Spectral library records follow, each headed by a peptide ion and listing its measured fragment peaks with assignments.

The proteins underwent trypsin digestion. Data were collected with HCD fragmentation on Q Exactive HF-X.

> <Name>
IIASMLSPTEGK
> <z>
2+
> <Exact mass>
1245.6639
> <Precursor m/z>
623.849
mz	Int.	annotation
102.057	8	imm E
104.054	14	imm M
110.073	11
117.104	20
120.083	48
129.104	31	y1-H2O+
130.088	10	y1-NH3+
136.077	26
143.120	42
147.115	25	y1+
171.115	10
172.118	20
185.167	17
199.183	89	a2+
200.142	6
201.127	7
204.137	10	y2+
213.163	7
215.142	8
217.140	100
219.134	8
223.158	7
227.179	46	b2+
228.138	9
232.114	7
243.083	8
243.136	6
245.135	48
251.154	9
260.110	16
261.160	8
275.176	11
283.148	7
296.111	11
296.200	7
298.216	10	b3+
310.180	40
425.209	6
481.267	6
487.258	41
531.284	35	y5+
532.303	9
552.305	13
602.288	9
618.317	27	y6+
652.328	9
661.361	7
725.863	8
731.423	14
732.333	8
744.473	16
767.371	7
807.393	9
845.414	7	y8-NH3+
862.449	11	y8+
880.449	6
901.438	20
902.440	40
949.477	19	y9+
983.498	6
1000.506	12
1001.509	39
1020.516	57	y10+
1098.539	8
Confidence: 0.99

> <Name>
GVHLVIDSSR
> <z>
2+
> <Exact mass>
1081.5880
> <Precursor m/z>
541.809
mz	Int.	annotation
101.073	4
102.057	3
110.073	69	imm H
120.083	33
129.068	5
129.104	24	a2+
130.088	13
136.078	14
138.068	5
143.120	4
147.115	15
157.099	5	b2+
158.094	4	y1-NH3+
175.123	19	y1+
187.147	26
197.131	4
203.106	4
215.142	11
223.159	19	internal HL-CO
227.105	4
243.137	4
246.186	3
251.154	31	internal HL
259.123	4
263.106	9
266.164	4	a3+
267.120	21
276.149	36	b3-H2O+
294.160	89	b3+
300.924	4
310.217	7
320.129	5
331.226	4
332.214	6
346.676	12
349.188	39	y3+
350.228	6
367.240	5
369.668	3
372.203	4
378.219	4
379.251	8	a4+
391.169	3
407.246	28	b4+
433.723	3
463.763	70	y8++
464.211	6	y4+
464.275	19
466.246	8
478.319	4	a5+
506.317	12	b5+
513.290	4
523.344	4
524.291	14
577.302	44	y5+
595.293	5
676.372	100	y6+
692.346	43
738.330	3
743.377	15
789.457	81	y7+
807.372	7
868.418	8
926.523	8	y8+
Confidence: 0.99

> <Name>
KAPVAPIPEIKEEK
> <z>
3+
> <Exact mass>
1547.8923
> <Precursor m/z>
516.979
mz	Int.	annotation
110.073	10
120.083	42
129.104	100	y1-H2O+
130.088	13	y1-NH3+
136.078	16
147.115	28	y1+
169.100	8	internal AP
169.136	18	internal PV-CO
175.121	14
183.152	14	internal PI-CO
191.121	16
197.131	19	internal PV
199.111	6	internal PE-CO
199.183	7
200.142	11	b2+
201.109	7
211.146	6	internal PI
219.116	11
227.106	13	internal PE
242.190	6	internal IK
249.163	9
258.112	27
258.149	9	y2-H2O+
260.200	23
268.169	28	internal APV
276.159	9	y2+
282.683	16	b6++
288.206	11
338.187	8
339.208	8	internal APVA
340.192	6	internal IPE
358.215	8
371.192	8
405.197	6
407.224	36
436.746	57	y7++
450.272	9
450.600	10	y12+++
467.304	90	b5+
478.310	9	internal PVAPI
498.299	10
499.296	41
533.300	13	y4+
564.358	13	b6+
577.336	12	y10++
579.320	6
585.347	10
597.331	8	internal PEIKE
605.259	7
643.279	7
646.389	13	y5+
675.394	9	y12++
677.445	16	b7+
716.381	7
726.376	9	internal PEIKEE
756.375	11
775.430	10	y6+
804.394	7
813.437	12
834.394	13
872.484	89	y7+
903.547	8	b9+
1082.621	14	y9+
1153.659	6	y10+
Confidence: 0.99

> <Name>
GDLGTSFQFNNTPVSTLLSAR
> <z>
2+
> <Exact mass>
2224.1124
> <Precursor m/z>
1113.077
mz	Int.	annotation
101.072	3	imm Q
104.838	4
120.082	6	imm F
129.104	4
159.079	3	internal GT
175.121	17	y1+
246.159	14	y2+
276.137	6	internal FQ
300.953	3
333.192	44	y3+
343.167	3	b4+
363.171	4	internal SFQ
426.204	6	b5-H2O+
444.214	8	b5+
446.278	22	y4+
447.223	3
495.223	4
499.147	3
513.238	10	b6-H2O+
527.143	7
531.248	7	b6+
559.362	15	y5+
625.273	3
632.313	3
642.293	7
650.317	3
660.306	10	b7-H2O+
660.415	11	y6+
678.318	8	b7+
690.207	6
747.446	30	y7+
770.450	5
788.367	8	b8-H2O+
803.287	5
806.379	8	b8+
846.522	3	y8+
874.324	6
935.434	6	b9-H2O+
943.569	100	y9+
953.452	8	b9+
973.393	4
1044.616	27	y10+
1095.565	3
1096.043	3
1104.062	3	precursor-H2O++
1104.566	6	precursor-NH3++
1141.646	3
1158.661	24	y11+
1247.552	3
1248.531	3
1255.678	6	y12-NH3+
1264.588	4
1265.558	6	b12-NH3+
1272.707	44	y12+
1282.588	5	b12+
1329.688	5
1401.770	3	y13-H2O+
1402.743	5	y13-NH3+
1416.721	3
1419.775	45	y13+
1530.807	7	y14-NH3+
1547.838	23	y14+
1694.911	9	y15+
1781.939	6	y16+
Confidence: 0.99

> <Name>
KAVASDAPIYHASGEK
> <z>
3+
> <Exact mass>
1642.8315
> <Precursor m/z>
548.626
mz	Int.	annotation
102.057	14	imm E
110.073	25	imm H
115.088	27
129.104	100	y1-H2O+
130.088	17	y1-NH3+
136.077	34	imm Y
143.084	28
143.120	25	internal AV-CO
147.115	23	y1+
155.120	9
171.115	25	internal AV
175.121	14
183.115	13	b2-NH3+
183.152	20
200.142	12	b2+
201.090	8
209.107	9	internal HA
272.128	9
274.107	17	internal ASD
281.202	7	b3-H2O+
299.211	10	b3+
304.166	10
314.661	18	y6++
345.144	12	internal ASDA
369.146	8
370.250	8	b4+
390.215	15
396.194	14	y7++
420.215	17	y4+
442.176	9
467.232	20
491.252	35	y5+
501.263	48	y9++
502.323	13
519.259	20
536.782	24	y10++
542.950	11	precursor-NH3+++
566.304	13
567.304	16
572.312	26	b6+
603.370	12
618.330	15
627.332	8
628.313	41	y6+
637.812	12	y12++
643.350	52	b7+
673.333	15	y13++
694.360	10
695.365	18
722.865	10	y14++
747.374	15
749.383	8	b15++
758.384	12	y15++
791.379	50	y7+
799.381	16
823.402	9
824.408	25
853.492	15	b9+
887.481	8
904.468	14	y8+
953.449	21
1001.519	49	y9+
1016.550	8	b10+
1072.559	7	y10+
Confidence: 0.99